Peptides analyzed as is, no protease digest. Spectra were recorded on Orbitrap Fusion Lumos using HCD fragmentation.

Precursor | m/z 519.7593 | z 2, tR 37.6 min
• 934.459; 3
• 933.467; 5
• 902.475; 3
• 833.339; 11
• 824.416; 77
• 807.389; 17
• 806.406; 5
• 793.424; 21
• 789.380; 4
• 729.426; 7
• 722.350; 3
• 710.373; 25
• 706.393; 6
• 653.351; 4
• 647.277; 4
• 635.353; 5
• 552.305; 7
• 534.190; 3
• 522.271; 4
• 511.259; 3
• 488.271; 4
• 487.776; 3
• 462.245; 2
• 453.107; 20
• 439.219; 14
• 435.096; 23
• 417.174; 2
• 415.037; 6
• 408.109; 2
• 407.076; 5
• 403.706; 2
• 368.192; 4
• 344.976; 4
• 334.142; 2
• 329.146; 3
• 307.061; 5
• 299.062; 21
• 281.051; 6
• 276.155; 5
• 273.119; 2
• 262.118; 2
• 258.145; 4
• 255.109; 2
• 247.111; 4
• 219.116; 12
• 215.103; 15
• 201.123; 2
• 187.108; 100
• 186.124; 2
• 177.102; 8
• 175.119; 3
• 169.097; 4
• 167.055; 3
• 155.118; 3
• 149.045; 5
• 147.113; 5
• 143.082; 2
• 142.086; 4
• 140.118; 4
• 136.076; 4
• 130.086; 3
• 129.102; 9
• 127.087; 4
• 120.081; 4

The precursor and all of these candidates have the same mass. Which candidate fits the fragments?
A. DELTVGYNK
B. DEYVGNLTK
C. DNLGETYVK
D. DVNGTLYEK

Candidate D.

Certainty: 99%
Labelled peaks: {"129.102": "y1-18", "130.086": "y1-17", "136.076": "imm(Y)", "147.113": "y1", "187.108": "a2", "215.103": "b2", "255.109": "internal-NGT-18", "258.145": "y2-18", "273.119": "internal-NGT", "276.155": "y2", "329.146": "b3", "403.706": "y7-18(2+)", "439.219": "y3", "462.245": "y8(2+)", "552.305": "y4", "653.351": "y5", "710.373": "y6", "806.406": "y7-18", "807.389": "y7-17", "824.416": "y7"}